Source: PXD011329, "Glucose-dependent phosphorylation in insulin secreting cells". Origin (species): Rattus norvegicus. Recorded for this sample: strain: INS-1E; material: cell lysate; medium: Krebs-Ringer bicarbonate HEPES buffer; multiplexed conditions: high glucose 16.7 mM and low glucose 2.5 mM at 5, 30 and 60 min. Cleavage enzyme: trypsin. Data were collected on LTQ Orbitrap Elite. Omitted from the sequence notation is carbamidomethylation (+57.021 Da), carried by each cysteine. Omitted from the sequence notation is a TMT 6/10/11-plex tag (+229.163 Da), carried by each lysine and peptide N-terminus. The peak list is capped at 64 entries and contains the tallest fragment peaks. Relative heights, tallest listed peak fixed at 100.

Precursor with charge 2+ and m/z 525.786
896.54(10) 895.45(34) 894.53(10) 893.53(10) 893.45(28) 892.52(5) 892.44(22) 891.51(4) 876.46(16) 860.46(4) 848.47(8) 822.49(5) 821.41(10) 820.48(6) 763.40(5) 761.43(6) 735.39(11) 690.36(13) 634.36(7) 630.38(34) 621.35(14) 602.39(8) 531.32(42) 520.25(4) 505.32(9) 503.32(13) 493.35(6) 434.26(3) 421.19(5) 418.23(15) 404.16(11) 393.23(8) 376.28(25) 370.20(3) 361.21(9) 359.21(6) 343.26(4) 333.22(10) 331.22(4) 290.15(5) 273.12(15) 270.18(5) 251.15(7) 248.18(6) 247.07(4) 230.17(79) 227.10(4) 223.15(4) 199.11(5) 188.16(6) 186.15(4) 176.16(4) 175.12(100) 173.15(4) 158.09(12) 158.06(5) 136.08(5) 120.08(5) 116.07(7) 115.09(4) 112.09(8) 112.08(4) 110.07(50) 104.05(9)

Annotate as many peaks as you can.
175.12 [y1 +R]; 290.15 [y2 +D]; 421.19 [y3 +M]; 520.25 [y4 +V]; 690.36 [y6 +GL]; 361.21 [b1 +M]; 418.23 [b2 +G]; 531.32 [b3 +L]; 630.38 [b4 +V]; 761.43 [b5 +M]; 876.46 [b6 +D]; 158.09 [y1-NH3]; 273.12 [y2-NH3]; 404.16 [y3-NH3]; 333.22 [a1]; 503.32 [a3]; 602.39 [a4]; 270.18 [int GLV]; 104.05 [Imm-M]; 112.09 [Imm-R-NH3]; 230.17 [tag ion]

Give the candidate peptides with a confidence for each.
MGLVMDR
Confidence in the match: high, 99%

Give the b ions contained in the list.
b1, b2, b3, b4, b5 and b6.

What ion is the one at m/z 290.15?
The ion y2 gives the peak at m/z 290.15; it corresponds to the last 2 residues (DR), charge 1+.

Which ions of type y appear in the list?
y1, y2, y3, y4 and y6.